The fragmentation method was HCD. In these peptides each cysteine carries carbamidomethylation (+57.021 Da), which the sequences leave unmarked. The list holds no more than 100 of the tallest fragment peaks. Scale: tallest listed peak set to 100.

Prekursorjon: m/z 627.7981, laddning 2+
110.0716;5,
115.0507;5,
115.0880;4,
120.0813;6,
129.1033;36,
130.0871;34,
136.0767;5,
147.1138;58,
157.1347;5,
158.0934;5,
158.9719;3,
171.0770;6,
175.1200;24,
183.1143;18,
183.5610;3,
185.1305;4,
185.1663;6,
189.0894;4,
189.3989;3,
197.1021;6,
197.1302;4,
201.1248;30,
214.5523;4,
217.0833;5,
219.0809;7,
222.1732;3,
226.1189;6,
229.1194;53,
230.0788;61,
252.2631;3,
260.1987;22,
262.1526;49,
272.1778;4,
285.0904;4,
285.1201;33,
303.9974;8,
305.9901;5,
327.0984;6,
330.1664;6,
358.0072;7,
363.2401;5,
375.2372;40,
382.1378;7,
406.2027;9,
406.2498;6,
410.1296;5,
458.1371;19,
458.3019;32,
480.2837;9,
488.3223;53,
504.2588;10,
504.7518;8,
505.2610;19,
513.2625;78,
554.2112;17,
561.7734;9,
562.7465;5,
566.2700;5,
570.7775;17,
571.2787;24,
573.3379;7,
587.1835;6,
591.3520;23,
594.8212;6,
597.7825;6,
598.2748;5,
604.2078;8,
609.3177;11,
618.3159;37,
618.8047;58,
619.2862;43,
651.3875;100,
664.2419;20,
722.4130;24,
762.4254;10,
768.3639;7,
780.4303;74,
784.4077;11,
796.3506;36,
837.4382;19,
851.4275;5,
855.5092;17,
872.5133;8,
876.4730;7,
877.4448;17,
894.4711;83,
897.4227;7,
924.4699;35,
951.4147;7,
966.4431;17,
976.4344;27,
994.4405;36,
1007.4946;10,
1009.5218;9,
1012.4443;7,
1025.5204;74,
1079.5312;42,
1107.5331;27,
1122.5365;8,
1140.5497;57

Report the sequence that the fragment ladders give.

Neutral precursor mass: 1253.582 Da, from m/z 627.7981 at charge 2+.

y-ion series, C-terminus onward, starting at 19.018 (water plus a proton):
y1 175.1200: +156.1022 = R
y2 262.1526: +87.0326 = S
y3 375.2372: +113.0846 = L/I
y4 488.3223: +113.0851 = L/I
y5 651.3875: +163.0652 = Y
y6 780.4303: +129.0428 = E
y7 894.4711: +114.0408 = N
y8 1025.5204: +131.0493 = M
y9 1140.5497: +115.0293 = D
MH+ minus the last y ion: 114.04 = possibly N, or G + G

Beginning at a proton (1.007), read the b ions from the N-terminus:
b? 115.0507: +114.0434 = possibly N, or G + G
b? 230.0788: +115.0281 = D
b? 604.2078: +374.1290 = an unassigned stretch

That gives [gap 114.0434]DMNEYLLSR; these steps do not settle the rest. Leu and Ile weigh the same, so both are written L.

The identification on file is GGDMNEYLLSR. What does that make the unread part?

114.0434: GG, 114.043 by calculation
The whole peptide comes to 1253.571 Da, against 1253.582 measured.

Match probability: 99%
Fragment ions: b(2)+ (115.0507) | imm Y (136.0767) | y(1)-NH3+ (158.0934) | y(1)+ (175.1200) | int. LS-H2O (183.1143) | int. LS (201.1248) | b(3)+ (230.0788) | y(2)+ (262.1526) | y(3)+ (375.2372) | int. EYL (406.2027) | b(5)-NH3+ (458.1371) | y(4)+ (488.3223) | y(8)-H2O++ (504.2588) | y(8)-NH3++ (504.7518) | y(8)++ (513.2625) | y(9)-H2O++ (561.7734) | y(9)++ (570.7775) | y(9)++ isotope (571.2787) | b(6)-NH3+ (587.1835) | b(6)+ (604.2078) | parent-NH3++ (619.2862) | y(5)+ (651.3875) | y(6)-H2O+ (762.4254) | y(6)+ (780.4303) | y(7)-NH3+ (877.4448) | y(7)+ (894.4711) | y(8)+ (1025.5204) | y(9)-H2O+ (1122.5365) | y(9)+ (1140.5497)